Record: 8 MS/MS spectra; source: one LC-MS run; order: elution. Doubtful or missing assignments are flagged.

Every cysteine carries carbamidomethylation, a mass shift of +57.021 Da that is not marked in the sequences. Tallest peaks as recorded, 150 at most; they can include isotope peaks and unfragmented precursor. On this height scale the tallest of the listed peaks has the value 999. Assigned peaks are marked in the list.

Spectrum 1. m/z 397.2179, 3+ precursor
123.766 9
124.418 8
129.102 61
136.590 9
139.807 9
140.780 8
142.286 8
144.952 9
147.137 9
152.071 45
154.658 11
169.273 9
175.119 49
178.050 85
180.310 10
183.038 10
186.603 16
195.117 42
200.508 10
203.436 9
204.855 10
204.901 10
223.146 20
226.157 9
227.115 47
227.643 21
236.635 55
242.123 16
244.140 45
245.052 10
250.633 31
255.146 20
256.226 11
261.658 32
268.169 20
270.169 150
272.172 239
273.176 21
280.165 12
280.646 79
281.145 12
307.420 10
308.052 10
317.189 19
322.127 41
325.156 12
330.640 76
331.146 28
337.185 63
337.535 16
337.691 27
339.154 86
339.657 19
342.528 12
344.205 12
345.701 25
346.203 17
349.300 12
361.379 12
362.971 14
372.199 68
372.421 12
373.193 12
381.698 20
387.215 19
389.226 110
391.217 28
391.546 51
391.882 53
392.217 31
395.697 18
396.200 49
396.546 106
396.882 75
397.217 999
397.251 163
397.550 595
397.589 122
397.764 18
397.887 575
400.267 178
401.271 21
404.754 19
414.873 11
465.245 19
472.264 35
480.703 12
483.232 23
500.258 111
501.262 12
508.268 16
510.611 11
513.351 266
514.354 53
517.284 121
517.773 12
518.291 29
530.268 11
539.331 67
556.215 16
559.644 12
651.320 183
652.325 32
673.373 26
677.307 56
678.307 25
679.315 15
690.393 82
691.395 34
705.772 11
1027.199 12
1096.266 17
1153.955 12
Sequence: none found

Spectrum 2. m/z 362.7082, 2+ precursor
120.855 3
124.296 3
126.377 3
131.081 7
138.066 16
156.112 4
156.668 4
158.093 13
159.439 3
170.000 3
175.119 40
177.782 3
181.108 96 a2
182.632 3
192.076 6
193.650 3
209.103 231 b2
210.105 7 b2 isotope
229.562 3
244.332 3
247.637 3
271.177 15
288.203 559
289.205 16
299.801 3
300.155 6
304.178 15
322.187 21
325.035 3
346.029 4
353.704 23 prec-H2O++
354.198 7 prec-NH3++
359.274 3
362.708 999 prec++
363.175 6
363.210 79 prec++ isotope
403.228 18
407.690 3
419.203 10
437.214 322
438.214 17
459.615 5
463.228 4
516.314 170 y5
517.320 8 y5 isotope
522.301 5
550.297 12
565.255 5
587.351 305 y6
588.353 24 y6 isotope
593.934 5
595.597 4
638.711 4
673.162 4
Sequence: HAQAVAK
Posterior probability: 0.25
Other contenders: something else (prob. 0.75)

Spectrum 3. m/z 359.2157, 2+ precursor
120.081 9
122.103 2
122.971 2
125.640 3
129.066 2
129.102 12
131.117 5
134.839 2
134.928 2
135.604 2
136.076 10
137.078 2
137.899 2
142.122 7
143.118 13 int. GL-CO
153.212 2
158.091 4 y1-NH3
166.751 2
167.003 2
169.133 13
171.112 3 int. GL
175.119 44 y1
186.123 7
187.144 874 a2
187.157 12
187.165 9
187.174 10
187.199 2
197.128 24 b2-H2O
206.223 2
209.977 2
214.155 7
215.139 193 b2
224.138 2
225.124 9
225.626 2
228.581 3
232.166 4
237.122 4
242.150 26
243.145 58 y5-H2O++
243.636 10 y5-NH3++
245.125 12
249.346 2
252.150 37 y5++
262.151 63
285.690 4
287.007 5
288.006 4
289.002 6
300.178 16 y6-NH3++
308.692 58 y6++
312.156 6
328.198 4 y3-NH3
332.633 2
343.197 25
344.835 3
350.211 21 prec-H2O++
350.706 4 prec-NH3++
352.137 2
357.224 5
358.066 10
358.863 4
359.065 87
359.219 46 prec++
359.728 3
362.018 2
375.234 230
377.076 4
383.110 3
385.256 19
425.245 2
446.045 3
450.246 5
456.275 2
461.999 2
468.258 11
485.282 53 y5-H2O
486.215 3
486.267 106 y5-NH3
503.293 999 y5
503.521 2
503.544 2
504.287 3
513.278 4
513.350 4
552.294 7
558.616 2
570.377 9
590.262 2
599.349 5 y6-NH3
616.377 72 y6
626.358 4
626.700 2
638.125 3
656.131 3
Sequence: TIASGLR
Posterior probability: 0.50
Other contenders: something else (prob. 0.50)

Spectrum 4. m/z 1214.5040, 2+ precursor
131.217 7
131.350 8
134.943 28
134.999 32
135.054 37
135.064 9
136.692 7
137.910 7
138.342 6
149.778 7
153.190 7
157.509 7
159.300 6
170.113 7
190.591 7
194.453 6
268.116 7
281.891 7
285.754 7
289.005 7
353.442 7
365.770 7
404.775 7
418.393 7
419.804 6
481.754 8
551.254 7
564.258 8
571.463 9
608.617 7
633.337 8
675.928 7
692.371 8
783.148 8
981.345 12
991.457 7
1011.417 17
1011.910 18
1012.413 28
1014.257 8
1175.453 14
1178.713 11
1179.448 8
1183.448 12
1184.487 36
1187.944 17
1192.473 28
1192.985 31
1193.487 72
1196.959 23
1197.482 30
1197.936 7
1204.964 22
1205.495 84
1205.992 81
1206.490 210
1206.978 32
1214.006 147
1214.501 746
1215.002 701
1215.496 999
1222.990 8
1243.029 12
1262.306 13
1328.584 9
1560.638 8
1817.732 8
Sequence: no confident match

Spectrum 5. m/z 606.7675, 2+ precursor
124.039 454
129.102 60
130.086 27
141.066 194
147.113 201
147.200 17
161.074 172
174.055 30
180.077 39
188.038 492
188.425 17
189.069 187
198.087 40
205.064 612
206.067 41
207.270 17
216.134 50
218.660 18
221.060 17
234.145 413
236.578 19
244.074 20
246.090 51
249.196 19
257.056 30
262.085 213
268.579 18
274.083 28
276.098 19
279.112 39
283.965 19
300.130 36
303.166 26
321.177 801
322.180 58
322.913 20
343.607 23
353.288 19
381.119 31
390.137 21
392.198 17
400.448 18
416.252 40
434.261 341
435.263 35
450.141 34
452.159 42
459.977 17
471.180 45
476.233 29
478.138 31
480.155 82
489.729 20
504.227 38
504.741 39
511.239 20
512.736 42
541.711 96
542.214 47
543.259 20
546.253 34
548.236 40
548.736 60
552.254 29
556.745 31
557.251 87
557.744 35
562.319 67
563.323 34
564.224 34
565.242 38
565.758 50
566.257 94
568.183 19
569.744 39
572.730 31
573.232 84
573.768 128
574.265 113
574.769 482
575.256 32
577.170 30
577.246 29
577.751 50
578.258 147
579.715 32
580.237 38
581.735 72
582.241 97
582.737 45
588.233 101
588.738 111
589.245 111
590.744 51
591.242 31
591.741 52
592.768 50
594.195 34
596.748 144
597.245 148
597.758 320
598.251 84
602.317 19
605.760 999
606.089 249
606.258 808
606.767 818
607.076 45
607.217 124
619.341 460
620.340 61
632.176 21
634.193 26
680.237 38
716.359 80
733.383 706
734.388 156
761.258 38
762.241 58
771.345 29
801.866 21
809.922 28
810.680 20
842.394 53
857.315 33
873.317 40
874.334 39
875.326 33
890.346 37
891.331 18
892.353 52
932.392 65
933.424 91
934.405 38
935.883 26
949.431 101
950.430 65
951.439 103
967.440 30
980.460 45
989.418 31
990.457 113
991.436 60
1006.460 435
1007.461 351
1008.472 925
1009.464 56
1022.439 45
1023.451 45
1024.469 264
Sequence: unknown

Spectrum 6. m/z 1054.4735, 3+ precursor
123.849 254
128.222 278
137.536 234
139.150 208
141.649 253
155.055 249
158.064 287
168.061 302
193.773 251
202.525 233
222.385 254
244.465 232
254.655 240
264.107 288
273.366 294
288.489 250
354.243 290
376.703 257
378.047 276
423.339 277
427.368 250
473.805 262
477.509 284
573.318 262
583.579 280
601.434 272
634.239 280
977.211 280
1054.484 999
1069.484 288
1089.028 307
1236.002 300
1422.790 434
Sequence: unidentified

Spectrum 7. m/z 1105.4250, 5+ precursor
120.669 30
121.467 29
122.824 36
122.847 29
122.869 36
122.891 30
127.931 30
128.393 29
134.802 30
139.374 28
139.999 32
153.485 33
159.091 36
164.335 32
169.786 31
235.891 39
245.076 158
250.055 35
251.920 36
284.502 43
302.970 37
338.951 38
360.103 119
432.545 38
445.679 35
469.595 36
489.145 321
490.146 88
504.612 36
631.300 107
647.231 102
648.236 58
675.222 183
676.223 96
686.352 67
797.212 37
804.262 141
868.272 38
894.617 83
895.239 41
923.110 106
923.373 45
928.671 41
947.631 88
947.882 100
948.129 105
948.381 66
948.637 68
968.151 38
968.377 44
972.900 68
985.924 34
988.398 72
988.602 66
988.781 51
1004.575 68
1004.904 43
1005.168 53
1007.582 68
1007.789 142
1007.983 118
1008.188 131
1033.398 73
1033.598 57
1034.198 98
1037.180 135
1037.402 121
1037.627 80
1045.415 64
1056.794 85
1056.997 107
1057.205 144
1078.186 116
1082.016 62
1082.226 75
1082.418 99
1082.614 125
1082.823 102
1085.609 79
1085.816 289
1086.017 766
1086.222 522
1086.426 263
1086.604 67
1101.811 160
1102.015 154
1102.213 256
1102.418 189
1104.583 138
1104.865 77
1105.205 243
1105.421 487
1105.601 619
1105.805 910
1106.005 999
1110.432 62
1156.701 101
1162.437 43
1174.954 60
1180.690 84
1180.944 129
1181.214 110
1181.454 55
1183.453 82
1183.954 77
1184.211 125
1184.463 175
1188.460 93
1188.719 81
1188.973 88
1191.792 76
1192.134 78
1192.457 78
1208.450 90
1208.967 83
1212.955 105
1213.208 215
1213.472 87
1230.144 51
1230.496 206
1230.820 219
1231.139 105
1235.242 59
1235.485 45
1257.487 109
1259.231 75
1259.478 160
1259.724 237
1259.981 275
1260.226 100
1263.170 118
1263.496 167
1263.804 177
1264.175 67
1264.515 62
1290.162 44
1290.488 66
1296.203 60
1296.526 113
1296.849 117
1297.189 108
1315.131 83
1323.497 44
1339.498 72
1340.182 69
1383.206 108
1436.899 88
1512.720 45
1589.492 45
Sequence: no peptide assigned

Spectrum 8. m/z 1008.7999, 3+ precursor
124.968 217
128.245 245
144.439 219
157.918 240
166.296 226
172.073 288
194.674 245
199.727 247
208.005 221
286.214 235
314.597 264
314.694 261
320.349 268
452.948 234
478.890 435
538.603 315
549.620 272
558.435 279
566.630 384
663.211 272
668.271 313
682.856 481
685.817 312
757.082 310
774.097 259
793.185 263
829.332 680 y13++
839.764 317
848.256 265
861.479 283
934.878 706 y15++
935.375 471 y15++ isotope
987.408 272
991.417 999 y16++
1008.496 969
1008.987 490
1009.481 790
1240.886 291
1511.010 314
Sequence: ALLSEELSSILPNPDFDDEEEDYVER
Posterior probability: 0.60
Other contenders: something else (prob. 0.40)

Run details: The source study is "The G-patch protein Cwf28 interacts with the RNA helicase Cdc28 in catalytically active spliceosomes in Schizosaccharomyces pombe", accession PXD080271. The sample analysed here came from Schizosaccharomyces pombe. The study asks which proteins associate with the essential fission yeast G-patch protein Cwf28, to place it within the spliceosome. Native Cwf28-containing complexes were isolated by tandem affinity purification from a TAP-tagged strain and identified by LC-MS/MS. Two biological replicates were each measured in technical duplicate, with no control pulldown. The sample: strain: h- cwf28-TAP::KanMX4; genotype: Cwf28 C-terminally TAP-tagged; material: tandem affinity purification eluate from cells; treatment: bait: Cwf28-TAP; medium: YE + 5S, 32 °C; extract: tandem affinity purification, tryptic digest. The digest was prepared with trypsin. Instrument: LTQ Orbitrap Elite; fragmentation: HCD.